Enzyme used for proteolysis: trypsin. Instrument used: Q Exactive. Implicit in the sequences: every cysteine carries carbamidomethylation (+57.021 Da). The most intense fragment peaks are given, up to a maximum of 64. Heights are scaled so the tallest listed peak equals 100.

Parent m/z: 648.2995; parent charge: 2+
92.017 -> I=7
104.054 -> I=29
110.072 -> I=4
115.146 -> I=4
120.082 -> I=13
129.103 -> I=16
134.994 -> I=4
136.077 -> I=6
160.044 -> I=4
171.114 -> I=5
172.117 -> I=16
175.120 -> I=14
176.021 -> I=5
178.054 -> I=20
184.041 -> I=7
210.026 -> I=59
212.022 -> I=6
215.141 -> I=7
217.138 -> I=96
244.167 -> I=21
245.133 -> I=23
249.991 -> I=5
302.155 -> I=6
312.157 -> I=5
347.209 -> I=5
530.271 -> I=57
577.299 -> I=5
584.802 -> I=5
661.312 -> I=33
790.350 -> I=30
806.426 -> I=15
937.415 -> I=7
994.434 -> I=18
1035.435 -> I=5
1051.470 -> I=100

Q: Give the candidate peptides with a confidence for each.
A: MLGGFEMPNSGR, high

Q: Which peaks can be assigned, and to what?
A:
* 175.12 = y1
* 530.27 = y5
* 661.31 = y6
* 790.35 = y7
* 937.42 = y8
* 1051.47 = y10
* 245.13 = b2
* 302.16 = b3
* 217.14 = a2
* 171.11 = int LG
* 104.05 = M immonium
* 120.08 = F immonium

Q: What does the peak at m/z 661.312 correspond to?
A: You are looking at y6 at m/z 661.312, which corresponds to the last 6 residues (MPNSGR), charge 1+.

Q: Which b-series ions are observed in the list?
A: b2 and b3.

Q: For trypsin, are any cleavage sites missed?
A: None were missed.